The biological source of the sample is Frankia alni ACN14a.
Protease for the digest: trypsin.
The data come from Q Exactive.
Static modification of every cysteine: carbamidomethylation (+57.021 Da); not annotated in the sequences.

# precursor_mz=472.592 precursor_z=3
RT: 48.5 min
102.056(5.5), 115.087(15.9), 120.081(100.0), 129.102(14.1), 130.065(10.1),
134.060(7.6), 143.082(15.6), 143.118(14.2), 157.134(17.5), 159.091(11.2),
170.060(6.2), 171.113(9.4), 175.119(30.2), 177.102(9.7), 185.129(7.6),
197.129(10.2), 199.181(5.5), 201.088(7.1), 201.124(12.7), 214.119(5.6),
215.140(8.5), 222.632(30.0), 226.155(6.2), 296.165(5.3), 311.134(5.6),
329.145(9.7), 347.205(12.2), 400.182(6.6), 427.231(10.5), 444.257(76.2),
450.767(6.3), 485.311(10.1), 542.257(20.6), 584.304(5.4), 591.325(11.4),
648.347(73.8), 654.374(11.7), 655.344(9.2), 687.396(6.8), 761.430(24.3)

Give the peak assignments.
imm E	102.056
a2	115.087
imm F	120.081
b2	143.082
internal IG-28	143.118
internal AL-28	157.134
internal IG	171.113
y1	175.119
internal AL	185.129
internal AE	201.088
b3	214.119
y4^2	222.632
y5^2	296.165
internal AEQ-18	311.134
internal AEQ	329.145
y3	347.205
internal AAEQ	400.182
y4-17	427.231
y4	444.257
b6	542.257
y5	591.325
y6	648.347
b7	655.344
y7	761.430

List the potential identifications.
AAAEQALIGFPTAR (secure, 99%)

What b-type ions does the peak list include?
b2, b3, b6 and b7.

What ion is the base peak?
m/z 120.081: imm F, the immonium ion of phenylalanine.

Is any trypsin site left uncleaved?
No site was missed.